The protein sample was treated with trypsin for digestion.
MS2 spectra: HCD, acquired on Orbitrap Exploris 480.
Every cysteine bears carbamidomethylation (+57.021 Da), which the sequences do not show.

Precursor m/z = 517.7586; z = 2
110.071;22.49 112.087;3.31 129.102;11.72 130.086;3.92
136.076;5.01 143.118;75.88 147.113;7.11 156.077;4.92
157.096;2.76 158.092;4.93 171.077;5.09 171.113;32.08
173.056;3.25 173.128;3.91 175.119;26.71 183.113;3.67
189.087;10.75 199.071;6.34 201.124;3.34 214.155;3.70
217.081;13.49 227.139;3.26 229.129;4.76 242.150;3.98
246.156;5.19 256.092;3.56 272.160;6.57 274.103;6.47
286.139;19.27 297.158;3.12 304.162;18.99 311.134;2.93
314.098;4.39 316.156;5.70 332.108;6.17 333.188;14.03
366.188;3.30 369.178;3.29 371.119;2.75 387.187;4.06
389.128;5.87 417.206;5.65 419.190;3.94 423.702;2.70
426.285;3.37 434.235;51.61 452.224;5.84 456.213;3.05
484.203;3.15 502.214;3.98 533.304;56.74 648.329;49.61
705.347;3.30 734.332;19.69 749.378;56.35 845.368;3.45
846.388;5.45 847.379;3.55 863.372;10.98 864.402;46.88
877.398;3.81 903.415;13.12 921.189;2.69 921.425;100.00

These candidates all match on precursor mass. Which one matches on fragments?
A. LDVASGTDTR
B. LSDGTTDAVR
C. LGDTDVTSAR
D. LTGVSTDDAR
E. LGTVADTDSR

LGDTDVTSAR, listed as C. The number of matched b and y ions is 2 for A, 4 for B, 13 for C, 4 for D and 5 for E.

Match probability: 0.99
Assigned peaks: y1 175.119; y2 246.156; y3 333.188; y4 434.235; y5 533.304; y6 648.329; y7 749.378; y8 864.402; y9 921.425; b2 171.113; b3 286.139; b4 387.187; b5 502.214; y1-NH3 158.092; y2-NH3 229.129; y4-NH3 417.206; y7-H2O(2+) 366.188; y8-H2O 846.388; y8-NH3 847.379; y8-H2O(2+) 423.702; y9-H2O 903.415; b4-H2O 369.178; b5-H2O 484.203; a2 143.118; internal-TS-H2O 171.077; internal-GD 173.056; internal-VT-CO 173.128; internal-VT-H2O 183.113; internal-TS 189.087; internal-DT-H2O 199.071; internal-VT 201.124; internal-DT 217.081; internal-GDT-H2O 256.092; internal-GDT 274.103; internal-DTD-H2O 314.098; internal-DTD 332.108; internal-GDTD 389.128; R-NH3 immonium 112.087